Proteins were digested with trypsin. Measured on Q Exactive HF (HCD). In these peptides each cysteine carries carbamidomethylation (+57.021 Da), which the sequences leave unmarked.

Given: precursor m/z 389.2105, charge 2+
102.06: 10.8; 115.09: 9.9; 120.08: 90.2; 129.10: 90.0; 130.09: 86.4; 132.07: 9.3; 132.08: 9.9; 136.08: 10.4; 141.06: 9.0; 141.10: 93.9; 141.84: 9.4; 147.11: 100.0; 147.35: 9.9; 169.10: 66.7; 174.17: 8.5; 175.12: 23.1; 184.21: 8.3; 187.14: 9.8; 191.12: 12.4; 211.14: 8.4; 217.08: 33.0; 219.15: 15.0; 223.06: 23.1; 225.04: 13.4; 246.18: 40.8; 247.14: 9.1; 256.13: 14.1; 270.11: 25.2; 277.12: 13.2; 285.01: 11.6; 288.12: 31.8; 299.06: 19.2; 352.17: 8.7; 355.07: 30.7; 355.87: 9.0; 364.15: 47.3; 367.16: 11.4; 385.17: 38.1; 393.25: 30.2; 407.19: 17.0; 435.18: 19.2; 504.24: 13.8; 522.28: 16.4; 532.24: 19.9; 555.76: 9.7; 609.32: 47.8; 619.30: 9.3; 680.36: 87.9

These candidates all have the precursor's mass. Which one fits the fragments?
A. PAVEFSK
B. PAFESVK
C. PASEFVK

C, peptide PASEFVK. Count of matched b and y ions: 4 for A, 6 for B and 10 for C.

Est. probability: 99%
Ion assignments: 102.06: imm E, 120.08: imm F, 129.10: y(1)-H2O, 130.09: y(1)-NH3, 141.10: a(2), 147.11: y(1), 169.10: b(2), 217.08: SE internal, 219.15: FV-CO internal, 246.18: y(2), 247.14: FV internal, 256.13: b(3), 270.11: ASE-H2O internal, 277.12: EF internal, 288.12: ASE internal, 364.15: SEF internal, 367.16: b(4)-H2O, 385.17: b(4), 393.25: y(3), 504.24: a(5), 522.28: y(4), 532.24: b(5), 609.32: y(5), 680.36: y(6)